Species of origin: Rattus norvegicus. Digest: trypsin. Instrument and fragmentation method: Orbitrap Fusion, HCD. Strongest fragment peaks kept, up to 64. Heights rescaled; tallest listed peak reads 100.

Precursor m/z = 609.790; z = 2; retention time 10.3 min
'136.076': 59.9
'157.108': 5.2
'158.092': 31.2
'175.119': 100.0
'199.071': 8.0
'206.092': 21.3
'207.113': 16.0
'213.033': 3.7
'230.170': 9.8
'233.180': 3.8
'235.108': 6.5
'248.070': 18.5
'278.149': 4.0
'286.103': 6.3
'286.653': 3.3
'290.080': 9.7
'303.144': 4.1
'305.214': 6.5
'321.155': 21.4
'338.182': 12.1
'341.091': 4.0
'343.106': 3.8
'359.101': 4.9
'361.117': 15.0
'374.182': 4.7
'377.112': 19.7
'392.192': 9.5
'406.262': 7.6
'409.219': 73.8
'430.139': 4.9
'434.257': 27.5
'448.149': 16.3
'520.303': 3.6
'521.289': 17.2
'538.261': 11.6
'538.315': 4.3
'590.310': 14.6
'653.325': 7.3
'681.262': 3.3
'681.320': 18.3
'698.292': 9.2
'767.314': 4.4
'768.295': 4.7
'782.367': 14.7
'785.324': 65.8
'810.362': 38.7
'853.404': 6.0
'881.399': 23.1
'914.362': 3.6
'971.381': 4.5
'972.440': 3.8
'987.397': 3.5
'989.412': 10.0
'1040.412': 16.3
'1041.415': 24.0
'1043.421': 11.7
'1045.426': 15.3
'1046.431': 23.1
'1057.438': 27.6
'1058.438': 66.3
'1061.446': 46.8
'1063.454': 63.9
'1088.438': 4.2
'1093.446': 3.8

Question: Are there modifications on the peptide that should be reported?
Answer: Yes: a TMTpro tag on the N-terminus and carbamidomethylation on C3.

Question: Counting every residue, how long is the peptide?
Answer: 7 residues in total.

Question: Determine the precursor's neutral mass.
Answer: Mass (neutral) 1217.565 Da, computed as (m/z − 1.00728) × 2.

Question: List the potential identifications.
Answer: [+304.2071]-ESC[+57.0215]EAYR
How sure: 99%
Close rivals: -

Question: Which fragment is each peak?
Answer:
Imm-Y	136.076
y1-H2O	157.108
y1-NH3	158.092
y1	175.119
internal AY-CO	207.113
internal AY	235.108
internal SC[+57.0215]	248.070
internal C[+57.0215]E	290.080
cleaved tag	305.214
y2-NH3	321.155
y2	338.182
internal C[+57.0215]EA-H2O	343.106
internal SC[+57.0215]E-H2O	359.101
internal C[+57.0215]EA	361.117
internal SC[+57.0215]E	377.112
y3-NH3	392.192
a1	406.262
y3	409.219
b1	434.257
internal SC[+57.0215]EA	448.149
b2	521.289
y4	538.261
a3	653.325
y5-NH3	681.262
b3	681.320
y5	698.292
y6-H2O	767.314
y6-NH3	768.295
a4	782.367
y6	785.324
b4	810.362
a5	853.404
b5	881.399

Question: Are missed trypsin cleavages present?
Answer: No site was missed.

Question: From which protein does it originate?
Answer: Contactin-associated protein 1 (Cntnap1, P97846), residues 584 to 590.

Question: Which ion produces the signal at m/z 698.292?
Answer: m/z 698.292, ion y5, the last 5 residues (CEAYR), charge 1+.

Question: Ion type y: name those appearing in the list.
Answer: y1, y2, y3, y4, y5 and y6.